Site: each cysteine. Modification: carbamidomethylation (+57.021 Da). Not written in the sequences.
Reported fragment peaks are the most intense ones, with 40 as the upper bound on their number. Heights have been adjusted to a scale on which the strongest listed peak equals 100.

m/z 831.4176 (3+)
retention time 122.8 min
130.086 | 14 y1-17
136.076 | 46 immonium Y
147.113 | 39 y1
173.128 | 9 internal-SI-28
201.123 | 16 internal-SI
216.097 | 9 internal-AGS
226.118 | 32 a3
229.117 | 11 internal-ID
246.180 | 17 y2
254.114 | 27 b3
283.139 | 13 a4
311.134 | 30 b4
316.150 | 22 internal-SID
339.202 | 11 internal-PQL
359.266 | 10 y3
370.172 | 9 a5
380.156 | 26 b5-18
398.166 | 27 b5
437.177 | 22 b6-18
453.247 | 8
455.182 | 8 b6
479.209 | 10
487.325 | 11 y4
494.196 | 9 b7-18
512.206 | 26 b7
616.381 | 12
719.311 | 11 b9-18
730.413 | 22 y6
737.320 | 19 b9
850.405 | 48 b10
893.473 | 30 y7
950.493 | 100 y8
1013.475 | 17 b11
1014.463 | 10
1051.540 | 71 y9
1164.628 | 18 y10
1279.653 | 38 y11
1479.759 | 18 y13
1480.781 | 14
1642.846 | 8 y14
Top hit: (pyro)-QAAGSGGPQLYSIDLTGYNEQLVK
Posterior probability: 50%
Other contenders: (pyro)-QAAGSGGPQLYSIDLTGYNEQIVK 50%
These differ only by I and L, which have the same mass.

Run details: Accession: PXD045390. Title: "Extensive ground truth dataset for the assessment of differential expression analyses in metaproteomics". Digestion of the proteins employed trypsin. The spectra come from Orbitrap Exploris 480, and fragmentation was by HCD.